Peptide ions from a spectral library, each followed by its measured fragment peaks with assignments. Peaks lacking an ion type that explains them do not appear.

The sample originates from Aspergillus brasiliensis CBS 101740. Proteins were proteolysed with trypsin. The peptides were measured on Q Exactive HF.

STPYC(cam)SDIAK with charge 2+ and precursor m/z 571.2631
84.081 : 270 [Imm-K-NH3];
86.097 : 313 [Imm-L/I];
129.102 : 627 [y(1)-H2O];
130.086 : 225 [y(1)-NH3];
136.075 : 282 [Imm-Y];
147.112 : 406 [y(1)];
161.092 : 570 [a(2)];
189.087 : 337 [b(2)];
218.150 : 149 [y(2)];
233.128 : 647 [int. PY-CO];
261.123 : 194 [int. PY];
331.233 : 88 [y(3)];
347.165 : 91 [y(6)²⁺];
363.096 : 91 [int. C(cam)SD];
477.223 : 999 [y(8)²⁺];
533.293 : 113 [y(5)];
623.213 : 257 [int. PYC(cam)SD];
693.319 : 608 [y(6)];
856.385 : 553 [y(7)];
953.433 : 286 [y(8)]
Reliability: 0.99